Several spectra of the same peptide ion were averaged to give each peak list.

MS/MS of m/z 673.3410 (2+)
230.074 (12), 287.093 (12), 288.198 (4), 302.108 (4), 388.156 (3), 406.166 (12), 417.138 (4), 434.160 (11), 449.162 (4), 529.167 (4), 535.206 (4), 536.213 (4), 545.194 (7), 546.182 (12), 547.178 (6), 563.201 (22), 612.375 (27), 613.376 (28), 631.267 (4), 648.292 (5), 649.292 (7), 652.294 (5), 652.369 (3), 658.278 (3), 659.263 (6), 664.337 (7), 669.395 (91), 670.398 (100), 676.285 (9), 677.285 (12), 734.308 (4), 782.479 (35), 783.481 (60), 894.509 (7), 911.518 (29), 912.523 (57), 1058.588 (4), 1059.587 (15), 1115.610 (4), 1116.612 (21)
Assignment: NDGFEIGPQ[Deamidated]VLR
Reliability: 99%
Could also be: none found
Modified residues: deamidation on Q9
Elemental formula: C59H92N16O20
Matched intensity: 64%
Residues whose order the peaks leave open: N1-D2, P8-V10, L11-R12
Fragment annotation:
230.07,b2
287.09,b3
288.20,y2
406.17,a4
417.14,b4-NH3
434.16,b4
449.16,DGFE internal
535.21,a5
545.19,b5-H2O
546.18,b5-NH3
547.18,b5-NH3 M+1
563.20,b5
613.38,y5
648.29,a6
658.28,b6-H2O
659.26,b6-NH3
664.34,precursor-H2O 2+
670.40,y6
676.29,b6
783.48,y7
894.51,y8-H2O
912.52,y8
1059.59,y9
1116.61,y10

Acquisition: Sampled organism(s): Zea mays. The spectra were recorded with CID fragmentation.